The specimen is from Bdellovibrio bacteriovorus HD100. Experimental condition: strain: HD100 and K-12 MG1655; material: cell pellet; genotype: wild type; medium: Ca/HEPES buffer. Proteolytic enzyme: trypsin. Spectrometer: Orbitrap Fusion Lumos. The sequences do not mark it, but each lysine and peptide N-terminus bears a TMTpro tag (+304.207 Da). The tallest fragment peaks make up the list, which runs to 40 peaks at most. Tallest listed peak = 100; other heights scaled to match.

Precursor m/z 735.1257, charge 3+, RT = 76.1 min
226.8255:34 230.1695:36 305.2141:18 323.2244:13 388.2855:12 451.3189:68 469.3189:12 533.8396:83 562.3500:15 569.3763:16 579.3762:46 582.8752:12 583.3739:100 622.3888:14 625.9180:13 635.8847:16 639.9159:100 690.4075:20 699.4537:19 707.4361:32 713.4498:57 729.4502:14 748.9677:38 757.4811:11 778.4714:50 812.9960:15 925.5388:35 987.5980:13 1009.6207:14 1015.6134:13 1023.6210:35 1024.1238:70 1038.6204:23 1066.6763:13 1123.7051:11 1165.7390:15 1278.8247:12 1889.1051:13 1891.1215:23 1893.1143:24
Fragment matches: 451.3189 [y1+] | 579.3762 [y2+] | 707.4361 [y3+] | 778.4714 [y4+] | 925.5388 [y5+] | 1038.6204 [y6+] | 690.4075 [y9++] | 469.3189 [b3++] | 1066.6763 [b4+] | 533.8396 [b4++] | 1165.7390 [b5+] | 583.3739 [b5++] | 1278.8247 [b6+] | 639.9159 [b6++] | 713.4498 [b7++] | 748.9677 [b8++] | 812.9960 [b9++] | 562.3500 [y2-NH3+] | 729.4502 [prec-NH3+++] | 305.2141 [whole tag]
Sequence: SKLEVLFAQQK, probability 99%
Mods: only the fixed ones
Elemental formula: C83[13C]21H174N18[15N]6O26
Monoisotopic mass: 2202.3558 Da
Mass error: -0.2 ppm
Cleavages seen: 9 of 10
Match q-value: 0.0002
Protein: Site-specific DNA inversion stimulation factor (fis, Q6MRN6)
Location: 27-37
Species: Bdellovibrio bacteriovorus